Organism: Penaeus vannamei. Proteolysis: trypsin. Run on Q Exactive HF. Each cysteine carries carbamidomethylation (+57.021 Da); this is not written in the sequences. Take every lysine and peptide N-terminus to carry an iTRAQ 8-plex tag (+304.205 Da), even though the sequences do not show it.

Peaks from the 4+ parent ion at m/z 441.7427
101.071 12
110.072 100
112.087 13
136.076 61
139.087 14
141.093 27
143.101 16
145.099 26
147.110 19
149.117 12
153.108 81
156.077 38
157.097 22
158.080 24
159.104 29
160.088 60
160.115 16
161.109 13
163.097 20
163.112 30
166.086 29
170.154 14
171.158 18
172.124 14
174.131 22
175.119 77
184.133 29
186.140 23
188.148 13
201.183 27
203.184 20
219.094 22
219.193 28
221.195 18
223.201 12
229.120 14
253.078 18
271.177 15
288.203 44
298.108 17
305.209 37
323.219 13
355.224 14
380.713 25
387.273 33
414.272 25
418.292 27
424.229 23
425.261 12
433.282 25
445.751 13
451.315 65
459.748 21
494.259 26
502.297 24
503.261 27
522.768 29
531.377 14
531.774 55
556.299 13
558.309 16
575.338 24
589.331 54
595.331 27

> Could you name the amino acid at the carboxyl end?
R, that is, arginine.

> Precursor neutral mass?
Neutral mass: 1762.942 Da; formula: (m/z − 1.00728) × 4.

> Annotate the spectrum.
y1 +R (175.119) | y2 +L (288.203) | y3 +V (387.273) | y4 +D (502.297) | y5 +S (589.331) | b4^2+ (380.713) | b5^2+ +S (424.229) | b6^2+ +A (459.748) | b7^2+ +S (503.261) | b8^2+ +G (531.774) | y2-NH3 (271.177) | b7-H2O^2+ (494.259) | b8-H2O^2+ (522.768) | immonium R-NH3 (112.087) | tag ion (305.209)

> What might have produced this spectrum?
RPSDSASGISDVLR
Assignment confidence: high, 99%

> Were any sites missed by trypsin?
No missed cleavages.

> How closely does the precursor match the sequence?
Since the calculated m/z is 441.7443, the error works out to -3.6 ppm.